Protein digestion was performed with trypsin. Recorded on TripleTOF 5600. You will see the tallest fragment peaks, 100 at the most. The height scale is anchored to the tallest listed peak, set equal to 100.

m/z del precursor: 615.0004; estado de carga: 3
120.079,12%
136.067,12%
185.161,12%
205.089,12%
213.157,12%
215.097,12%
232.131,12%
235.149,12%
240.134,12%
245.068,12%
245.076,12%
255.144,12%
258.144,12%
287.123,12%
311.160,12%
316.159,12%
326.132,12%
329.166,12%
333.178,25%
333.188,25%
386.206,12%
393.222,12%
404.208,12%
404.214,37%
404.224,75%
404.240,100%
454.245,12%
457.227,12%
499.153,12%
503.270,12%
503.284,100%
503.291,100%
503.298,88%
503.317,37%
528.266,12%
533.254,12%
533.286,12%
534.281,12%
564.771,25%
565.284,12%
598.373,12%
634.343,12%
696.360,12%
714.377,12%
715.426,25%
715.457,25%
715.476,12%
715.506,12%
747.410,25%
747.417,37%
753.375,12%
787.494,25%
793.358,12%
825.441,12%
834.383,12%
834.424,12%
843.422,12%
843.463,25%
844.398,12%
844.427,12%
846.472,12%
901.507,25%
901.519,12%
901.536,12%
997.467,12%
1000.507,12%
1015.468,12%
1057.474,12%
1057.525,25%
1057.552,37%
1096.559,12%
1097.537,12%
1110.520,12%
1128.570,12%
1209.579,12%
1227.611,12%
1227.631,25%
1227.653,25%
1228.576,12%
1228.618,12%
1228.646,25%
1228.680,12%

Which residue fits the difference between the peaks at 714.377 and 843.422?
The spacing comes out at 129.045. That corresponds to glutamate (E), residue mass 129.043.

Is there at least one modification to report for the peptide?
No, none to report.

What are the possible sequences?
EKVDEIEVDAVLVATGR, 99%

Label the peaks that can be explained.
333.19 y(3), 404.22 y(4), 503.29 y(5), 715.46 y(7), 901.51 y(9), 258.14 b(2), 714.38 b(6), 843.42 b(7), 1057.53 b(9), 564.77 b(10)^2, 1227.61 b(11), 316.16 y(3)-NH3, 598.37 y(6)-H2O, 240.13 b(2)-H2O, 696.36 b(6)-H2O, 1110.52 b(10)-H2O, 1209.58 b(11)-H2O, 457.23 internal VDEI, 844.43 b(7) 13C

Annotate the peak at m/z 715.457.
The identity of the m/z 715.457 peak is y(7): the last 7 residues (VLVATGR), charge 1+.